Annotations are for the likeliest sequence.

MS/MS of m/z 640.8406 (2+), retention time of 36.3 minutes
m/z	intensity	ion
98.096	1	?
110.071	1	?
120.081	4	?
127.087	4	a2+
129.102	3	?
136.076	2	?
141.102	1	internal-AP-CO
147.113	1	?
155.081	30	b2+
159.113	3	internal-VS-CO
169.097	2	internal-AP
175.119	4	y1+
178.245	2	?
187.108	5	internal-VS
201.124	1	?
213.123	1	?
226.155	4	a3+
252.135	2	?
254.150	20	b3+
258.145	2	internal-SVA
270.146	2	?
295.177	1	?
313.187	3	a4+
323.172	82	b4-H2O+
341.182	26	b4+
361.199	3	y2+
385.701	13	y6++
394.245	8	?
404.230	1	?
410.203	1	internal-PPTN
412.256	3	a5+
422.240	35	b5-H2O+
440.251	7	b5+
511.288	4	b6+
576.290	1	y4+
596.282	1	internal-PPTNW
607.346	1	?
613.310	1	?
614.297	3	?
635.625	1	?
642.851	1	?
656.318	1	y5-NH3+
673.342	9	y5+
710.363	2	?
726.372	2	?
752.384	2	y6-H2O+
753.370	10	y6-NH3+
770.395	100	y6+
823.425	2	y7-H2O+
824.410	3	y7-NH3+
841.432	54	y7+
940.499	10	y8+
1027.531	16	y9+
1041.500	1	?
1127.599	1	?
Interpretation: (+26)-AGVSVAPPTNWR
Reliability: probable, 90%
Other possibilities: n/a
Calculated mass: 1279.6673 Da | Error: -0.5 ppm | Neutral mass: 1279.667 Da | Stretches of unproven order: A1-G2, T9-N10

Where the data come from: Organism(s): Prevotella intermedia ATCC 25611 = DSM 20706. Sample conditions: strain: ATCC 25611. Protease used: trypsin. Measured on Orbitrap Fusion Lumos.